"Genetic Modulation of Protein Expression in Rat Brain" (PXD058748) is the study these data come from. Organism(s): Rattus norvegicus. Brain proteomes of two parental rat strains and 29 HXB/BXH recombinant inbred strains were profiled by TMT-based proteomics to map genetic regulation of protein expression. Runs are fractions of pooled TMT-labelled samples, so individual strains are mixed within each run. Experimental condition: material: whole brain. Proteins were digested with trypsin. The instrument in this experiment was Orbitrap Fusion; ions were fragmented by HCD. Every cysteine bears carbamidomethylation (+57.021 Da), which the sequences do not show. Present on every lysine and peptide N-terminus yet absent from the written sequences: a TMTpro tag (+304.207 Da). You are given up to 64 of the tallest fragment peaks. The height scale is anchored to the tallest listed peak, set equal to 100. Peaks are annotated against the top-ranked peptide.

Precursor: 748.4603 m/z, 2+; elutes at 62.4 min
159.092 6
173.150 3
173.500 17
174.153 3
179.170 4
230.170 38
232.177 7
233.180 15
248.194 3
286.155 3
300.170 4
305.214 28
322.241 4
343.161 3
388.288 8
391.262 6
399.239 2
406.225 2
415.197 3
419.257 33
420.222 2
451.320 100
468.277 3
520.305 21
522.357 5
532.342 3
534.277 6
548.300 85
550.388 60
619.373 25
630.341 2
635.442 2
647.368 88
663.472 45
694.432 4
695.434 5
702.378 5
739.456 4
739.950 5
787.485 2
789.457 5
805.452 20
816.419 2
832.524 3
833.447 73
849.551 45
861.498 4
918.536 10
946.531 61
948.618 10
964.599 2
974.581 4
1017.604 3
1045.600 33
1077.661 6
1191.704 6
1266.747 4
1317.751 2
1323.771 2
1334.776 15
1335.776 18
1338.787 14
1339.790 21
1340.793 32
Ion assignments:
159.092,immonium W
286.155,int. VW
300.170,int. WL
305.214,cleaved tag
391.262,a1
399.239,int. VWL
415.197,int. EVW
419.257,b1
451.320,y1
520.305,a2
548.300,b2
550.388,y2
619.373,a3
630.341,b3-NH3
647.368,b3
663.472,y3
739.456,precursor-H2O^2
739.950,precursor-NH3^2
805.452,a4
816.419,b4-NH3
832.524,y4-NH3
833.447,b4
849.551,y4
918.536,a5
946.531,b5
948.618,y5
1017.604,a6
1045.600,b6
1077.661,y6
Hits:
1. NEVWLVK: confident
Mods: only the fixed ones
Chemical formula: C58[13C]14H116N12[15N]4O17
Theoretical neutral mass: 1494.9055 Da
Precursor mass error: +0.3 ppm
Share of listed intensity explained: 74%
Neutral mass: 1494.906 Da